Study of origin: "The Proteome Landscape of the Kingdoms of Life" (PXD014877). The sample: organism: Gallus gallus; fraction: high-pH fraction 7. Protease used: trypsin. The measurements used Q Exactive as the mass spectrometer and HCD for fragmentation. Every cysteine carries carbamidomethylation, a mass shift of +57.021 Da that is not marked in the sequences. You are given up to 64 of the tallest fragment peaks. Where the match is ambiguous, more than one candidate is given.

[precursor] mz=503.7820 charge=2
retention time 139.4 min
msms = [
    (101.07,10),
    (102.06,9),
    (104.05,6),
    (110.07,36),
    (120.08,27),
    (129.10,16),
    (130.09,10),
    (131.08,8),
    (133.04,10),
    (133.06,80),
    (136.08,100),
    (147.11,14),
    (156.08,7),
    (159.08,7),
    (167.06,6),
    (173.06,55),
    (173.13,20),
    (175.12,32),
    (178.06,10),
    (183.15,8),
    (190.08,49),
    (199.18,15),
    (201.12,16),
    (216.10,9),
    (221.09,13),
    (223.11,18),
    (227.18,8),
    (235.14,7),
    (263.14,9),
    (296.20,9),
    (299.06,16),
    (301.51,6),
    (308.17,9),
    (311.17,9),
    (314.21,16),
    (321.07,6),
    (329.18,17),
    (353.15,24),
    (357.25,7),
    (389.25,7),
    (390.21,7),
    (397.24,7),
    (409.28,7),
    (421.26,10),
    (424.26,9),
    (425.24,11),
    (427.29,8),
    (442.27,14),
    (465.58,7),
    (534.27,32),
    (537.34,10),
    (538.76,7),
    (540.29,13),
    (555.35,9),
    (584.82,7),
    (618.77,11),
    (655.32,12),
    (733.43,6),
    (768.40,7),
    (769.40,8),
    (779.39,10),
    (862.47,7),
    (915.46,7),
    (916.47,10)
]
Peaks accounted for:
101.07,a1
133.06,y1
136.08,imm(Y)
173.06,y2-NH3
173.13,int. SL-CO
190.08,y2
199.18,int. LL-CO
201.12,int. SL
216.10,b2
221.09,int. YG
227.18,int. LL
235.14,int. VY-CO
263.14,int. VY
296.20,int. SLL-H2O
311.17,b3-H2O
314.21,int. SLL
329.18,b3
353.15,y3
424.26,b4-H2O
425.24,b4-NH3
427.29,int. SLLL
442.27,b4
537.34,b5-H2O
555.35,b5
Candidate peptides: {"QSLLLVYGN": "99%"}
Formula: C46H75N11O14
Explained intensity: 54%
Cleavages seen: 7 of 8
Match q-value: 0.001